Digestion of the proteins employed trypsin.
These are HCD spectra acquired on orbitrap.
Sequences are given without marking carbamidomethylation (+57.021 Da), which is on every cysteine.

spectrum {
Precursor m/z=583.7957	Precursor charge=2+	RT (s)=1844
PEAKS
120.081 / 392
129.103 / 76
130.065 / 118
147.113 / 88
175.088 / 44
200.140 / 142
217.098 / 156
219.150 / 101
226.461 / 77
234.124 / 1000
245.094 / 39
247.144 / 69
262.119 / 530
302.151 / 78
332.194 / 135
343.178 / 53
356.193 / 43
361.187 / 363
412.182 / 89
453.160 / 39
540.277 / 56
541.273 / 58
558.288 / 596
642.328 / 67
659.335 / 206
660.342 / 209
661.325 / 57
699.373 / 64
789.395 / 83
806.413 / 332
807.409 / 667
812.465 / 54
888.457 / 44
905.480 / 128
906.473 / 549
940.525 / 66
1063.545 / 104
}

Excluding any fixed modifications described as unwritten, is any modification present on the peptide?
No, nothing to report.

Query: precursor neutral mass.
1165.577 Da, found by subtracting 1.00728 from the m/z and multiplying the difference by 2.

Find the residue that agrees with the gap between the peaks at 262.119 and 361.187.
The observed gap, 99.068, agrees with the residue mass of valine (V), 99.068.

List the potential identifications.
NFVFTPEGQK
Confidence: 99%

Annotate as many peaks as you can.
- 120.081: F immonium
- 129.103: y_1-H2O
- 147.113: y_1
- 219.150: int FV-CO
- 234.124: a_2
- 245.094: b_2-NH3
- 247.144: int FV
- 262.119: b_2
- 332.194: y_3
- 343.178: b_3-H2O
- 361.187: b_3
- 412.182: int PEGQ
- 540.277: y_5-H2O
- 558.288: y_5
- 659.335: y_6
- 806.413: y_7
- 888.457: y_8-NH3
- 905.480: y_8

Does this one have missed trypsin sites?
No missed cleavages.

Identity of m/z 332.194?
The peak at m/z 332.194 is assigned to y_3, which represents the last 3 residues (GQK), charge 1+.